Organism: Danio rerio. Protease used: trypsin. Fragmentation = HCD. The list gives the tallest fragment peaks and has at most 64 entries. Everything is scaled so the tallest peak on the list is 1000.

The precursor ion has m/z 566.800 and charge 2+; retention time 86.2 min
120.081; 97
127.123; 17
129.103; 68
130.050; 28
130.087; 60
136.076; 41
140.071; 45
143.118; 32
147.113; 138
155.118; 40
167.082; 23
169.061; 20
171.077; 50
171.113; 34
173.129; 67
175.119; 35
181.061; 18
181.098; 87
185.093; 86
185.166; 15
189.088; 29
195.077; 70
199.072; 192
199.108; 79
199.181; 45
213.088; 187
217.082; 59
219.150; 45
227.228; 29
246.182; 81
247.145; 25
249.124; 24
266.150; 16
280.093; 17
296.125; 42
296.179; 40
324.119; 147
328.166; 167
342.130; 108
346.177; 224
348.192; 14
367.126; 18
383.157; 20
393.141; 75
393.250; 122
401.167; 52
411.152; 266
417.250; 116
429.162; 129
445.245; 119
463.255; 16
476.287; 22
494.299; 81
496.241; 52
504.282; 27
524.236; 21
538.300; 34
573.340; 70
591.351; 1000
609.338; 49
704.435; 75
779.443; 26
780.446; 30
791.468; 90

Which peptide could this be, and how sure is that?
(-17.03)-QTESIPTFVK
Assignment confidence: secure

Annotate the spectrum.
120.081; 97 immonium F
127.123; 17 n/a
129.103; 68 y1-18
130.050; 28 n/a
130.087; 60 y1-17
136.076; 41 n/a
140.071; 45 n/a
143.118; 32 n/a
147.113; 138 y1
155.118; 40 n/a
167.082; 23 n/a
169.061; 20 n/a
171.077; 50 n/a
171.113; 34 PT-28 internal
173.129; 67 n/a
175.119; 35 n/a
181.061; 18 n/a
181.098; 87 PT-18 internal
185.093; 86 a2
185.166; 15 n/a
189.088; 29 ES-28 internal
195.077; 70 b2-18
199.072; 192 ES-18 internal
199.108; 79 PT internal
199.181; 45 n/a
213.088; 187 b2
217.082; 59 ES internal
219.150; 45 FV-28 internal
227.228; 29 n/a
246.182; 81 y2
247.145; 25 FV internal
249.124; 24 TF internal
266.150; 16 n/a
280.093; 17 n/a
296.125; 42 n/a
296.179; 40 y5(2+)
324.119; 147 b3-18
328.166; 167 PTF-18 internal
342.130; 108 b3
346.177; 224 PTF internal
348.192; 14 TFV internal
367.126; 18 n/a
383.157; 20 n/a
393.141; 75 n/a
393.250; 122 y3
401.167; 52 a4
411.152; 266 b4-18
417.250; 116 n/a
429.162; 129 b4
445.245; 119 PTFV internal
463.255; 16 n/a
476.287; 22 y4-18
494.299; 81 y4
496.241; 52 n/a
504.282; 27 n/a
524.236; 21 b5-18
538.300; 34 n/a
573.340; 70 y5-18
591.351; 1000 y5
609.338; 49 n/a
704.435; 75 y6
779.443; 26 n/a
780.446; 30 n/a
791.468; 90 y7

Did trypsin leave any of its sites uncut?
No.

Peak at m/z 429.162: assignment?
m/z: 429.162 | Ion: b4 | Description: the first 4 residues (QTES), charge 1+